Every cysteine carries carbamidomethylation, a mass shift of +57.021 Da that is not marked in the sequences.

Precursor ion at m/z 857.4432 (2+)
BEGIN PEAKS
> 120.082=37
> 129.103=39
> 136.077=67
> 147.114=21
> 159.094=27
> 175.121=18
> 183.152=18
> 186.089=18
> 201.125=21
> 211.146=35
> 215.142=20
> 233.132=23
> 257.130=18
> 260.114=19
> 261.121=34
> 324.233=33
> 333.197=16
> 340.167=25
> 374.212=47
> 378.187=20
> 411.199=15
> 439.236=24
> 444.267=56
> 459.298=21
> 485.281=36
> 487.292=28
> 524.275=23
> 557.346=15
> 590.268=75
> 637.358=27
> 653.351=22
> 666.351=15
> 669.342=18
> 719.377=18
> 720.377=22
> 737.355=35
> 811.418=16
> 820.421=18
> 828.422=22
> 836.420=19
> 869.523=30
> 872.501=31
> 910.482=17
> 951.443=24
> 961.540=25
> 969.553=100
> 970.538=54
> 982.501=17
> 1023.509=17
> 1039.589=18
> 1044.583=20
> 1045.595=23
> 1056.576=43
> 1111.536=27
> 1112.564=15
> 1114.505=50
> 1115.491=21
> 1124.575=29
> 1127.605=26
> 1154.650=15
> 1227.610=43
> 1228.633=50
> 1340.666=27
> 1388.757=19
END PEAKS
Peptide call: YPLIIYDVFPDACK
Chance of being right: 99%
Alternative assignments: none
Mods: only the fixed ones
Mass error: +13.7 ppm
Bonds covered: 9 of 13
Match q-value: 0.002
Protein's organism: Homo sapiens
Neutral mass: 1712.872 Da
Fragment ions:
147.114: y1 +K
378.187: y3 +AC
590.268: y5 +PD
836.420: y7 +VF
951.443: y8 +D
1114.505: y9 +Y
1340.666: y11 +II
261.121: b2 +YP
374.212: b3 +L
487.292: b4 +I
129.103: y1-H2O
233.132: a2
459.298: a4
324.233: internal-PLI
120.082: immonium F
136.077: immonium Y

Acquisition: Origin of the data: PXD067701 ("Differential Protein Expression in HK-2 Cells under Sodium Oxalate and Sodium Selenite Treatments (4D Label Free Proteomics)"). The biological source of the sample is Homo sapiens. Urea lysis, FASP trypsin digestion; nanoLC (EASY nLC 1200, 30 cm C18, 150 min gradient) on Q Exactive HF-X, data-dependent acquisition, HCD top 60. Conditions of this sample: strain: HK-2; material: cells; treatment: sodium oxalate. Digest: trypsin. The spectra were recorded with HCD fragmentation.